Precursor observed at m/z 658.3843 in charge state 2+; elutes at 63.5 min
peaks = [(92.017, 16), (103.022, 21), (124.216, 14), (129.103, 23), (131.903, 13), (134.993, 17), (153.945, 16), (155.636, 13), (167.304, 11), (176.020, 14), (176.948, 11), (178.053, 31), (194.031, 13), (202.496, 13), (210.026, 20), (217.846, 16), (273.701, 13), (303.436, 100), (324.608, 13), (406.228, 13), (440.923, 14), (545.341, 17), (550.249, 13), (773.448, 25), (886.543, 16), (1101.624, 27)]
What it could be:
1. ITTNLDIISGLR - 0.90
Mods: none; Chemical formula: C57H102N16O19; Backbone bonds with an ion: 4 of 11; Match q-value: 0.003; Source protein: Exosome complex component 10 homolog (Dvir\GJ23053, B4M173); Location: 121-132; Protein's organism: Drosophila virilis
Fragment ions:
| m/z | ion |
|---|---|
| 1101.62 | y10 |
| 773.45 | y7 |
| 545.34 | y5 |
| 886.54 | y8 |

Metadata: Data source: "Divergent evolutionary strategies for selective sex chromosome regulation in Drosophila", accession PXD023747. Sample species: Drosophila virilis. Sample conditions: treatment: FLAG pull-down of MSL2vir-FLAG; extract: anti-FLAG affinity purification, on-bead tryptic digest. The proteins were cleaved with trypsin. Acquisition: HCD on Q Exactive HF.